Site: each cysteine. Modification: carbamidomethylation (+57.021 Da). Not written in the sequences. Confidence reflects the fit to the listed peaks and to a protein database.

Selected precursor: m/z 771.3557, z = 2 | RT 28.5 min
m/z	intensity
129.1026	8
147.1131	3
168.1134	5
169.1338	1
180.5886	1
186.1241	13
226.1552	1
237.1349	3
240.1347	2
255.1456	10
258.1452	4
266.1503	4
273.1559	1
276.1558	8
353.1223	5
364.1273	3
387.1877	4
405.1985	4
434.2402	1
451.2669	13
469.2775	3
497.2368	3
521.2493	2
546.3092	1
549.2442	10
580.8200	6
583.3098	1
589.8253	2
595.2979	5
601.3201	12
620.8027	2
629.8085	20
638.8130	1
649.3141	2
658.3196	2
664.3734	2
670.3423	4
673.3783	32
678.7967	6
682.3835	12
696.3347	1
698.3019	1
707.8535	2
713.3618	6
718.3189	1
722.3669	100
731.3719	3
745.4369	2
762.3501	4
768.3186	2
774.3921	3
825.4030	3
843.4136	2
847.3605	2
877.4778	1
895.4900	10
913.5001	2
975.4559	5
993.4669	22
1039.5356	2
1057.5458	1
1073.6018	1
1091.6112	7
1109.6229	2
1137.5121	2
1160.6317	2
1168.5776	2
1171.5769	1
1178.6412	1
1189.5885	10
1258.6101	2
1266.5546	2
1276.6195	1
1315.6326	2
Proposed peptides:
  GKS(+79.97)PVPKS(+79.97)PVEEK [0.99]
PTMs: phosphorylation on S3 and phosphorylation on S8 | Elemental formula: C61H106N16O26P2 | Calculated monoisotopic mass: 1540.6939 Da | Precursor error: +1.9 ppm | Backbone bonds with an ion: 8 of 12 | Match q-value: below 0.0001 | Protein: Neurofilament medium polypeptide (NEFM, P07197) | Measured neutral mass: 1540.697 Da | Stretches of unproven order: G1-K2, P4-V5, P6-K7, P9-V10
Marked peaks:
ion	m/z
y1-H2O	129.1026
y1	147.1131
b2-H2O	168.1134
b2	186.1241
internal-PK	226.1552
b3-H3PO4	255.1456
y2-H2O	258.1452
y2	276.1558
b3	353.1223
internal-S(+79.97)PV	364.1273
y3-H2O	387.1877
y3	405.1985
b5-H3PO4	451.2669
y8(2+)	497.2368
a5	521.2493
y10-H3PO4(2+)	546.3092
b5	549.2442
y5-H2O	583.3098
y10(2+)	595.2979
y5	601.3201
y11-H3PO4(2+)	629.8085
b12-H3PO4(2+)	649.3141
y6-H3PO4	670.3423
y11(2+)	678.7967
b12(2+)	698.3019
internal-PKS(+79.97)PVE	718.3189
prec-H3PO4(2+)	722.3669
prec-H2O(2+)	762.3501
y6	768.3186
b7	774.3921
b8-H3PO4	843.4136
y8-H3PO4	895.4900
y8-H2O	975.4559
y8	993.4669
b10-H3PO4	1039.5356
y10-H3PO4	1091.6112
b10	1137.5121
b11-H3PO4	1168.5776
y10-H2O	1171.5769
y10	1189.5885
y11-H3PO4	1258.6101
b11	1266.5546

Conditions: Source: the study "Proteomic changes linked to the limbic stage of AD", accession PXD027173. The sample under study is from Homo sapiens. The sample: material: brain tissue, entorhinal cortex; clinical group: Alzheimer's disease (Braak stage III-IV); extract: Fe(III)-IMAC phosphopeptide enrichment. The proteins had been digested by trypsin. Instrument and fragmentation method: Q Exactive HF, HCD.